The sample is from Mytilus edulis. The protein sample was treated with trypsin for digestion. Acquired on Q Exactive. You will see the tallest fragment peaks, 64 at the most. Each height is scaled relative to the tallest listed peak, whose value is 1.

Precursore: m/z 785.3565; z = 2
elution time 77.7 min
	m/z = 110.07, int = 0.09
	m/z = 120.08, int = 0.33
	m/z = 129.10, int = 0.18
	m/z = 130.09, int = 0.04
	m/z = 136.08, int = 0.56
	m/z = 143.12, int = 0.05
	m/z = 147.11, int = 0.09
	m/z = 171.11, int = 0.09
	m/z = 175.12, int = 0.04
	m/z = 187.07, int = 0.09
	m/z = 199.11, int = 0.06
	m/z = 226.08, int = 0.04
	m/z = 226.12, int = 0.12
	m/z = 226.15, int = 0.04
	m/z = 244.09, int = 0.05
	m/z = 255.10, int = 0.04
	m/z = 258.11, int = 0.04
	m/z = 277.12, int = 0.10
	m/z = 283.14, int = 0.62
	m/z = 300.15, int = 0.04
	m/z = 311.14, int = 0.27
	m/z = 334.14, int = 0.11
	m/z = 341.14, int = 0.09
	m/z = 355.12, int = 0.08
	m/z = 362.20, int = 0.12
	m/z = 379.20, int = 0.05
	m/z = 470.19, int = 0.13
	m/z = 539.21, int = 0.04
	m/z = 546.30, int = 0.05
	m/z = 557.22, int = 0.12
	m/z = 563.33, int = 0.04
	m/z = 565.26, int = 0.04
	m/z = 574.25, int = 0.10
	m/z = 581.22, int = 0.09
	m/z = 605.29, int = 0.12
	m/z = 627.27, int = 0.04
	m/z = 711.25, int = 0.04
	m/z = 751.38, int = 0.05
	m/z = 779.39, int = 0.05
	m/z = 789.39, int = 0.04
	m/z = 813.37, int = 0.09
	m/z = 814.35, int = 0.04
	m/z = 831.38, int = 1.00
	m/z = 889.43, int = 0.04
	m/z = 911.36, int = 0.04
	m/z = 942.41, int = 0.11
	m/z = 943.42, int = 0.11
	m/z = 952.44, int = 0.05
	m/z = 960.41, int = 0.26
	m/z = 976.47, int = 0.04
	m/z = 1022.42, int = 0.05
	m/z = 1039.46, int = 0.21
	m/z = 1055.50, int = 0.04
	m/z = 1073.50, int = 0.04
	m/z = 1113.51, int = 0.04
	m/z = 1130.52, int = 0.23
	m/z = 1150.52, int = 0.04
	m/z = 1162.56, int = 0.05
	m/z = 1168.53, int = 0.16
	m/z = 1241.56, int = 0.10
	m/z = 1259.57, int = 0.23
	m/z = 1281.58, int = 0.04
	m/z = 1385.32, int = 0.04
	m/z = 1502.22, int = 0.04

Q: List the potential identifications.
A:
1) YFEGLEPENESQK - 99%

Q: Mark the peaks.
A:
120.08	immonium F
129.10	y1-H2O
130.09	y1-NH3
136.08	immonium Y
143.12	internal GL-CO
147.11	y1
171.11	internal GL
187.07	internal EG
226.08	internal EN-H2O
244.09	internal EN
277.12	internal FE
283.14	a2
300.15	internal EGL
311.14	b2
334.14	internal FEG
341.14	internal PEN
362.20	y3
470.19	internal EPEN
557.22	internal PENES
605.29	y5
813.37	y7-H2O
814.35	y7-NH3
831.38	y7
942.41	y8-H2O
943.42	y8-H2O isotope
960.41	y8
1055.50	y9-H2O
1073.50	y9
1113.51	y10-NH3
1130.52	y10
1241.56	y11-H2O
1259.57	y11

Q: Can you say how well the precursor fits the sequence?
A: The deviation from the calculated m/z of 785.3570 is -0.6 ppm.

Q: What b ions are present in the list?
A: b2.

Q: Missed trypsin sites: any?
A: Zero missed sites.